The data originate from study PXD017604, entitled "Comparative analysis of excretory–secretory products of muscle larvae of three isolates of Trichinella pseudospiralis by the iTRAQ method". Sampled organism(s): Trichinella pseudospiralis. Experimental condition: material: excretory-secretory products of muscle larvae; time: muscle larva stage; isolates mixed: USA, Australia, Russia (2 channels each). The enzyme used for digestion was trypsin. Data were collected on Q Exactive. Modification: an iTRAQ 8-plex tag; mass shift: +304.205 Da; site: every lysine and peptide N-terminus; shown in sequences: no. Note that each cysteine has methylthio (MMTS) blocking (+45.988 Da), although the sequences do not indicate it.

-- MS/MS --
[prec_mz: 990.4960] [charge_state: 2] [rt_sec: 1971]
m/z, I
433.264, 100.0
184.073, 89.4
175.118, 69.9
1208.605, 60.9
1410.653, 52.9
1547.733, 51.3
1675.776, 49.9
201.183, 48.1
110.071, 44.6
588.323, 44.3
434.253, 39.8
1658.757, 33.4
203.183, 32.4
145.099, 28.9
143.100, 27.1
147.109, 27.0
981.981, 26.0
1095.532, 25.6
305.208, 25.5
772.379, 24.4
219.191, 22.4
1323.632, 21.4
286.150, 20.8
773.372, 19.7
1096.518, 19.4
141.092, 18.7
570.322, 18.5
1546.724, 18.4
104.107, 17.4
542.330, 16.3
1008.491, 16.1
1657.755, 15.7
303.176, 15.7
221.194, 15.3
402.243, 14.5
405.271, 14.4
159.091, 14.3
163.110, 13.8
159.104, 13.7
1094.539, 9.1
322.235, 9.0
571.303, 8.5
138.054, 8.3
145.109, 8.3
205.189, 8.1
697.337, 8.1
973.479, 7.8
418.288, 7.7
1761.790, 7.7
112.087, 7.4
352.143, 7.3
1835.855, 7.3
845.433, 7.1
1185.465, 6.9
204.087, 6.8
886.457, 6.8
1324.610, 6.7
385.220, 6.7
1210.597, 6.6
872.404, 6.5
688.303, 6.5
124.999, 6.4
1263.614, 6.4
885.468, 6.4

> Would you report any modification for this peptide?
None to report.

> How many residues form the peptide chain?
13 residues long.

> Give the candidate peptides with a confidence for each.
1. QHSDISYQEWVQR [0.99]

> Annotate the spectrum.
y1 (175.118) | y2 (303.176) | y3 (402.243) | y4 (588.323) | y6 (845.433) | y7 (1008.491) | y8 (1095.532) | y9 (1208.605) | y10 (1323.632) | y11 (1410.653) | y12 (1547.733) | b1 (433.264) | b2 (570.322) | b4 (772.379) | b5 (885.468) | b8 (1263.614) | y2-NH3 (286.150) | y3-NH3 (385.220) | y4-NH3 (571.303) | a1 (405.271) | a2 (542.330) | precursor-NH3^2+ (981.981) | imm. H (110.071) | imm. R-NH3 (112.087) | imm. W (159.091)

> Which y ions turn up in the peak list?
y1, y2, y3, y4, y6, y7, y8, y9, y10, y11 and y12.